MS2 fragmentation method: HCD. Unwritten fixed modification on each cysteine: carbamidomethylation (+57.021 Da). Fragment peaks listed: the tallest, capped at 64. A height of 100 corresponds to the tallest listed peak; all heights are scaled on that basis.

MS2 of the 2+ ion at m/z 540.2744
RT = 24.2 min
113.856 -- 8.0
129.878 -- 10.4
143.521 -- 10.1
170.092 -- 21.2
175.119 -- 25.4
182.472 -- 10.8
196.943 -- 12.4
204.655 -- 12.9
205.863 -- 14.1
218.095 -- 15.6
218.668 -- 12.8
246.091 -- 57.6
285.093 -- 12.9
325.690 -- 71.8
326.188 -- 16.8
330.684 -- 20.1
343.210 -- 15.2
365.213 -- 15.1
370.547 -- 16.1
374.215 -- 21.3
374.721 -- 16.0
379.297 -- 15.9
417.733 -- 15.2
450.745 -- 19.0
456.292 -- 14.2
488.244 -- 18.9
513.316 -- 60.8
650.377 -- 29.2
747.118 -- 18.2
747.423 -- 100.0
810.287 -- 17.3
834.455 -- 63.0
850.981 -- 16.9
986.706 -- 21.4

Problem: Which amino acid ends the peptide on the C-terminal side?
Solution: Arginine, i.e. R.

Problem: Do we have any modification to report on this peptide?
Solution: No, nothing to report.

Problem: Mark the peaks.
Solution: y7 = 747.423, y6(2+) = 325.690, y8 = 834.455, y5 = 513.316, b2 = 246.091, y6 = 650.377, y1 = 175.119, y7(2+) = 374.215, y3-NH3 = 326.188, a2 = 218.095, y8(2+) = 417.733, y3 = 343.210, y4 = 456.292

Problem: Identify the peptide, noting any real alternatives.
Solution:
1. NMSPHGLPAR (0.99)

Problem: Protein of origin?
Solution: Metastasis-associated protein MTA1 (MTA1, Q13330), residues 447 to 456.